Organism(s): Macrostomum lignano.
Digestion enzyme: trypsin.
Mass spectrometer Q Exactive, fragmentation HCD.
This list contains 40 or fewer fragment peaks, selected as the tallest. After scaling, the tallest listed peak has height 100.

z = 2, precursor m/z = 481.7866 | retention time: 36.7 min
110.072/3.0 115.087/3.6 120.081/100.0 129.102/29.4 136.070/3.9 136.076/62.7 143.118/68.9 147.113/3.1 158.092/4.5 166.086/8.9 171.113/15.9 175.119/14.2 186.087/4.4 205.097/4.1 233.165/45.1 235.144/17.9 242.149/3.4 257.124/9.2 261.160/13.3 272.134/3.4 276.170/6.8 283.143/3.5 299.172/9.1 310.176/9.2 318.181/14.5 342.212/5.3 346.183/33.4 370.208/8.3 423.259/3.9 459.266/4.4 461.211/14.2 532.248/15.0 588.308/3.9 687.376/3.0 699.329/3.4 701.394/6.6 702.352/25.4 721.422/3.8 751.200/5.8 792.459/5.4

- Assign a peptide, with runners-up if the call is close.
  #1 GLAANLLYK (confidence 98%)

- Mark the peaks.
  129.102 y1-18 | 136.076 Y immonium | 143.118 a2 | 147.113 y1 | 171.113 b2 | 242.149 b3 | 257.124 int. AAN | 299.172 int. ANL | 310.176 y2 | 370.208 int. LAAN | 423.259 y3 | 721.422 y6 | 792.459 y7

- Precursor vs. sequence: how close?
  Since the calculated m/z is 481.7871, the error works out to -1.1 ppm.

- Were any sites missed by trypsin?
  No missed sites.